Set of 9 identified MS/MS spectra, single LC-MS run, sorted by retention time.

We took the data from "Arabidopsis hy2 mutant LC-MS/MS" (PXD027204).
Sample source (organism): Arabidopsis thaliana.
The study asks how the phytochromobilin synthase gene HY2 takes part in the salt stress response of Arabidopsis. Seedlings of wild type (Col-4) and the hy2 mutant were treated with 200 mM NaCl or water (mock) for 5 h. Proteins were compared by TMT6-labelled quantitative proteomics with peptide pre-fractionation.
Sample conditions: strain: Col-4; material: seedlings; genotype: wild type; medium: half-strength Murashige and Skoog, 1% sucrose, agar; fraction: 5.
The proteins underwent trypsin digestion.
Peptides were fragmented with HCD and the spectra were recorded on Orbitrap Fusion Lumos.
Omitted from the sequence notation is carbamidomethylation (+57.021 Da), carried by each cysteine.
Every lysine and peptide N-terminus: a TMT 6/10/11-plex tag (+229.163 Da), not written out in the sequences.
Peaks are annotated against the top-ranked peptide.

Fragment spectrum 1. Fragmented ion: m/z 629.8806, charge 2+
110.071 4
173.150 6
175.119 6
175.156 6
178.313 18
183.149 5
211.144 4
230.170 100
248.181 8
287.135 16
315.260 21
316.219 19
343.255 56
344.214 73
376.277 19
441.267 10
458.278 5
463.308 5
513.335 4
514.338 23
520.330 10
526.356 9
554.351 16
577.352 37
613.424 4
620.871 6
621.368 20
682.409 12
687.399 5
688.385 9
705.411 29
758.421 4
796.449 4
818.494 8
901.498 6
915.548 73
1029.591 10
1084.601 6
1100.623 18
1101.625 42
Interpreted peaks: {"230.17": "cleaved tag", "344.21": "b1", "915.55": "y7", "577.35": "y4", "705.41": "y5", "621.37": "prec-NH3 2+", "376.28": "y1", "316.22": "a1", "554.35": "b3", "682.41": "b4", "520.33": "y3", "441.27": "b2", "688.39": "y5-NH3", "526.36": "a3", "818.49": "y6", "620.87": "prec-H2O 2+", "687.40": "y5-H2O", "183.15": "internal PI-CO", "463.31": "y2", "458.28": "y7 2+", "211.14": "internal PI", "796.45": "b6"}
Putative IDs:
  NPIQGGSK | near certain, 99%
Modified residues: only the fixed ones
Residues whose order the peaks leave open: none

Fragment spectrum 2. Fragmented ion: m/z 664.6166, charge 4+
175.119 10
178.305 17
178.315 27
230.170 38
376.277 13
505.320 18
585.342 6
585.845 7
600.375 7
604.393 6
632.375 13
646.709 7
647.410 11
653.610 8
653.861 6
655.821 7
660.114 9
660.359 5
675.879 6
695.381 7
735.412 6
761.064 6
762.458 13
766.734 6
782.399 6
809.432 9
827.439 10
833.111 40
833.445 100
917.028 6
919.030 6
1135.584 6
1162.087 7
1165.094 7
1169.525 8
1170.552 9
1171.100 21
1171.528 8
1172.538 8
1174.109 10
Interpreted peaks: {"230.17": "cleaved tag", "505.32": "y2", "376.28": "y1", "660.11": "prec-H2O 4+", "646.71": "y10 3+", "675.88": "y7 2+", "735.41": "y4", "782.40": "b9 2+", "919.03": "y9 2+", "660.36": "prec-NH3 4+"}
Putative IDs:
  TEEETKEEEKTEEK | very likely, 90%
Modified residues: only the fixed ones
Residues whose order the peaks leave open: T1-E4, K6-E7, T11-E12

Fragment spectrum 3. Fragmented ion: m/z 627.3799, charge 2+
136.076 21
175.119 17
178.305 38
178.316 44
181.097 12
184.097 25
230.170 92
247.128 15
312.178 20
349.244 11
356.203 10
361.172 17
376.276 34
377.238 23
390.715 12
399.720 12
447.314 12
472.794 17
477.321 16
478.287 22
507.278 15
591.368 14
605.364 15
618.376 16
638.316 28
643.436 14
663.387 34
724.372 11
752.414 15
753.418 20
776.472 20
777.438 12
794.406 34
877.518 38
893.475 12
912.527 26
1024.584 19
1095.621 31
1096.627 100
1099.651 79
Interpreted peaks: {"230.17": "cleaved tag", "877.52": "y6", "663.39": "y4", "376.28": "y1", "377.24": "b1", "478.29": "b2", "776.47": "y5", "618.38": "prec-H2O 2+", "477.32": "y2", "591.37": "b3", "777.44": "b5", "349.24": "a1"}
Putative IDs:
  FTLGETK | near certain, 98%
Modified residues: only the fixed ones
Residues whose order the peaks leave open: G4-E5

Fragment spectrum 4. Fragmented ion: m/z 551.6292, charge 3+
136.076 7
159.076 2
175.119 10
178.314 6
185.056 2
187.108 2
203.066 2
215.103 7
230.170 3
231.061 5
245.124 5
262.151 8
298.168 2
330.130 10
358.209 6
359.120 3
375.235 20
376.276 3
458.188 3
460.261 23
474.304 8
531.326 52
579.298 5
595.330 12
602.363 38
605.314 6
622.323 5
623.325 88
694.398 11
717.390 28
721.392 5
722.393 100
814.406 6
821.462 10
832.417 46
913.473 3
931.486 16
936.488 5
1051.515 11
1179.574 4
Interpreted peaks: {"722.39": "b4", "623.33": "b3", "531.33": "y5", "832.42": "y8", "602.36": "y6", "717.39": "y7", "460.26": "b2", "375.24": "y3", "931.49": "y9", "595.33": "a3", "1051.52": "b7", "694.40": "a4", "821.46": "b5", "330.13": "internal VDD", "175.12": "y1", "474.30": "y4", "262.15": "y2", "136.08": "imm Y", "215.10": "internal VD", "358.21": "y3-NH3", "605.31": "b3-H2O", "814.41": "y8-H2O", "936.49": "b6", "245.12": "y2-NH3", "231.06": "internal DD", "1179.57": "b9", "230.17": "cleaved tag", "359.12": "internal DDAG", "913.47": "y9-H2O", "187.11": "internal VD-CO", "203.07": "internal DD-CO"}
Putative IDs:
  ETYVVDDAGVLSR | near certain, 99%
Modified residues: only the fixed ones
Residues whose order the peaks leave open: E1-T2

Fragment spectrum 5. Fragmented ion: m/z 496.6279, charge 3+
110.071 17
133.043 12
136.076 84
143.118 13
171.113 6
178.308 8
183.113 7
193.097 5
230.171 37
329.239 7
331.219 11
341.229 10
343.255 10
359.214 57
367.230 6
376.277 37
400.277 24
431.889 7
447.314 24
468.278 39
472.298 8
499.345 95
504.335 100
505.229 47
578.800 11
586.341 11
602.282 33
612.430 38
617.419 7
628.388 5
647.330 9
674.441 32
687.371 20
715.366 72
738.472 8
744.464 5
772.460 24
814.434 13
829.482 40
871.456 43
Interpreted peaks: {"504.34": "y3", "715.37": "b4", "505.23": "b2", "871.46": "b6", "376.28": "y1", "230.17": "cleaved tag", "602.28": "b3", "674.44": "y5", "447.31": "y2", "687.37": "a4", "814.43": "b5", "133.04": "imm C(cam)", "617.42": "y4"}
Putative IDs:
  CDPLVGLGAK | near certain, 99%
Modified residues: only the fixed ones
Residues whose order the peaks leave open: C1-D2

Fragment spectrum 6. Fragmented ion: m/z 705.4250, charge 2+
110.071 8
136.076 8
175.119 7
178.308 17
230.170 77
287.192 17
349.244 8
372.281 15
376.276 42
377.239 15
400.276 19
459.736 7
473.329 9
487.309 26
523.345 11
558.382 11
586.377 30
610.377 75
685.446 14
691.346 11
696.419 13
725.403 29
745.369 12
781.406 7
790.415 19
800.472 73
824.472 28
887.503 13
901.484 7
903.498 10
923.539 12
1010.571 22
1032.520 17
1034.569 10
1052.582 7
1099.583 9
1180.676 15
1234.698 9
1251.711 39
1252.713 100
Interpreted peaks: {"230.17": "cleaved tag", "610.38": "y3", "800.47": "b6", "376.28": "y1", "586.38": "b4", "725.40": "y4", "824.47": "y5", "487.31": "b3", "1010.57": "y7", "400.28": "b2", "287.19": "b1", "372.28": "a2", "685.45": "b5", "696.42": "prec-H2O 2+", "887.50": "b7", "923.54": "y6", "523.35": "y2", "558.38": "a4", "1034.57": "b8"}
Putative IDs:
  GLSVVDSFK | near certain, 99%
Modified residues: only the fixed ones
Residues whose order the peaks leave open: none

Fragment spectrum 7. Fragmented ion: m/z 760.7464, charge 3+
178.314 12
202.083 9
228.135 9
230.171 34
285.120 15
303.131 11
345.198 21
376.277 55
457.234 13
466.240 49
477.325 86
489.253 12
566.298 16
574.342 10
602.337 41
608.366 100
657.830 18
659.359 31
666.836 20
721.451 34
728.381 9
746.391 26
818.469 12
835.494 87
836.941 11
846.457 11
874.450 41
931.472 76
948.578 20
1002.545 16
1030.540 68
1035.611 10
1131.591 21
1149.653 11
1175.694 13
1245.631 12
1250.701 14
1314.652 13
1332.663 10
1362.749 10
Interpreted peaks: {"608.37": "y3", "835.49": "y5", "477.33": "y2", "931.47": "b8", "1030.54": "b9", "376.28": "y1", "602.34": "b4", "874.45": "b7", "230.17": "cleaved tag", "721.45": "y4", "659.36": "b5", "746.39": "b6", "1131.59": "b10", "345.20": "b1", "948.58": "y6", "1002.55": "a9", "285.12": "internal TNS-H2O", "1250.70": "y9", "1314.65": "b12-H2O", "818.47": "y5-NH3", "489.25": "b3", "1245.63": "b11", "303.13": "internal TNS", "1149.65": "y8", "846.46": "a7", "1035.61": "y7", "1332.66": "b12", "574.34": "a4", "728.38": "b6-H2O", "202.08": "internal NS", "228.14": "internal IN"}
Putative IDs:
  DSGIGSQGVTNSINLMTK | near certain, 99%
Modified residues: only the fixed ones
Residues whose order the peaks leave open: S2-G3

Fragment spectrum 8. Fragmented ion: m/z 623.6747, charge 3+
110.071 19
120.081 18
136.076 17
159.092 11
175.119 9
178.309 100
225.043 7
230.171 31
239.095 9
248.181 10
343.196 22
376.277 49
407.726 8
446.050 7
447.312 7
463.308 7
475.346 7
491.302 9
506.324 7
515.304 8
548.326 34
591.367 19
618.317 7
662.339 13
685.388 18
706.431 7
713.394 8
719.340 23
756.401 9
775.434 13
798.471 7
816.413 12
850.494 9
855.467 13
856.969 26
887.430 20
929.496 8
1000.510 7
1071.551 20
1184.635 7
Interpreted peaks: {"376.28": "y1", "548.33": "y3", "230.17": "cleaved tag", "719.34": "b4", "343.20": "y4 2+", "887.43": "b6", "1071.55": "b8", "110.07": "imm H", "685.39": "y4", "159.09": "imm W", "491.30": "y2", "1184.64": "b9", "1000.51": "b7", "798.47": "y5"}
Putative IDs:
  MDGWPALAIHGDK | near certain, 99%
Modified residues: only the fixed ones
Residues whose order the peaks leave open: M1-W4, P5-A6

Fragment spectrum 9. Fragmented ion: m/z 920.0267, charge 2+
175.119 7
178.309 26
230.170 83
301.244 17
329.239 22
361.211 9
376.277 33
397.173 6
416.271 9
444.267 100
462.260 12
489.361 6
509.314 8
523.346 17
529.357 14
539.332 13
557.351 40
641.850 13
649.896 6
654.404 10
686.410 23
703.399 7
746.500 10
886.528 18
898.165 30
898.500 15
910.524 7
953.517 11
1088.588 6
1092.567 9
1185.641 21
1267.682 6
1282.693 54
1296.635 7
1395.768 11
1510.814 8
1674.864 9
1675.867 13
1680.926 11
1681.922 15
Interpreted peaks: {"444.27": "b2", "230.17": "cleaved tag", "1282.69": "y9", "557.35": "b3", "376.28": "y1", "686.41": "y3", "329.24": "b1", "1185.64": "y8", "886.53": "y5", "523.35": "y2", "301.24": "a1", "529.36": "a3", "641.85": "y9 2+", "953.52": "b7", "1395.77": "y10", "654.40": "b4", "416.27": "a2", "1510.81": "y11", "397.17": "internal PPSD", "1088.59": "y7"}
Putative IDs:
  VDLPPSDSIYFK | very likely, 90%
Modified residues: only the fixed ones
Residues whose order the peaks leave open: S6-D7, S8-I9